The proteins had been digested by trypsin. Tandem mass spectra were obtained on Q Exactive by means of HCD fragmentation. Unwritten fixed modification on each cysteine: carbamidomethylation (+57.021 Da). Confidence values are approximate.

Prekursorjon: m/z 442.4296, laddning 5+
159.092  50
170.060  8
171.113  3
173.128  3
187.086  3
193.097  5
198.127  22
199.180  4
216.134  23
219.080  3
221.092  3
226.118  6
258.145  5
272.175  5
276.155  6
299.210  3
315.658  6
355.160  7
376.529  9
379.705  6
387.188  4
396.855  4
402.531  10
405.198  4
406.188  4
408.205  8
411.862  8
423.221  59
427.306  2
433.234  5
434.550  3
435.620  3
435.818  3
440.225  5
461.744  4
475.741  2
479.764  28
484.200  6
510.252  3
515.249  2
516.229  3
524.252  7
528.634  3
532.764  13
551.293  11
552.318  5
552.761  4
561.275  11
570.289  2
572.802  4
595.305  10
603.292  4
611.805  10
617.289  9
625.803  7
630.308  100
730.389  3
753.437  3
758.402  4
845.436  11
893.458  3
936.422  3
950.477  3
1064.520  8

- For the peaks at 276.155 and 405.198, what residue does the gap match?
  Subtraction gives 129.043, which matches the residue mass of glutamate (E) (129.043).

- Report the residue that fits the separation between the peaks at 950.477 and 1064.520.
  The two peaks differ by 114.043; this matches asparagine (N), residue mass 114.043.

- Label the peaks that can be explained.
  159.092 -> immonium W; 171.113 -> int GL; 193.097 -> int GY-CO; 216.134 -> int SK; 221.092 -> int GY; 226.118 -> int PQ; 258.145 -> y2-H2O; 276.155 -> y2; 299.210 -> b3; 315.658 -> y5++; 355.160 -> int PQE; 379.705 -> y6++; 387.188 -> y3-H2O; 405.198 -> y3; 423.221 -> y7++; 427.306 -> b4; 475.741 -> b9++; 479.764 -> y8++; 515.249 -> y4-H2O; 516.229 -> y4-NH3; 524.252 -> b10-NH3++; 532.764 -> b10++; 572.802 -> y9++; 617.289 -> b11-NH3++; 625.803 -> b11++; 630.308 -> y5; 730.389 -> b7; 758.402 -> y6; 845.436 -> y7; 893.458 -> b8; 950.477 -> b9; 1064.520 -> b10

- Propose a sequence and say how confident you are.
  KGLKDMGYGNWISKPQEEK [99%]

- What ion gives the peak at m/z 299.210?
  That's b3 at m/z 299.210, in other words the first 3 residues (KGL), charge 1+.

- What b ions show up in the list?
  b3, b4, b7, b8, b9, b10 and b11.

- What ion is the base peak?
  m/z 630.308 corresponds to y5, i.e. the last 5 residues (PQEEK), charge 1+.

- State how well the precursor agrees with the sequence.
  Since the calculated m/z is 442.4282, the error works out to +3.2 ppm.